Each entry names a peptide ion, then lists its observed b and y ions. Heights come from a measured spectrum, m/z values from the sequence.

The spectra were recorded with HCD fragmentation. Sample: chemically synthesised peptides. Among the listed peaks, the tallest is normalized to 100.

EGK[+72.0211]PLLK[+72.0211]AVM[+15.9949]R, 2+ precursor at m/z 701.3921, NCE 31
175.119	13	y1
322.154	6	y2
346.692	1	y5++
387.187	100	b3
403.234	3	y6++
421.223	7	y3
459.776	1	y7++
484.240	2	b4
491.284	1	b8++
492.260	21	y4
508.302	44	y8++
597.324	1	b5
608.360	4	y9++
614.336	1	b10++
692.376	26	y5
710.408	1	b6
805.460	25	y6
910.524	1	b7
918.544	9	y7
981.562	1	b8
1015.597	88	y8
1215.713	1	y9
1227.665	1	b10

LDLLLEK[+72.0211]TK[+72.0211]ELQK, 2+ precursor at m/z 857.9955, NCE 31
147.113	100	y1
229.118	62	b2
275.171	18	y2
342.202	85	b3
455.286	40	b4
509.793	10	y7++
517.298	19	y4
568.370	7	b5
574.314	14	y8++
630.856	16	y9++
717.414	12	y5
784.943	9	b12++
818.462	73	y6
897.529	2	b7
1018.578	39	y7
1147.620	41	y8
1260.705	27	y9
1373.789	33	y10

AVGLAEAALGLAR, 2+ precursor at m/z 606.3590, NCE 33
171.113	39	b2
175.119	100	y1
228.134	40	b3
246.156	8	y2
416.262	15	y4
600.383	16	y6
612.335	12	b7
671.420	81	y7
800.462	36	y8
871.500	59	y9
1041.605	37	y11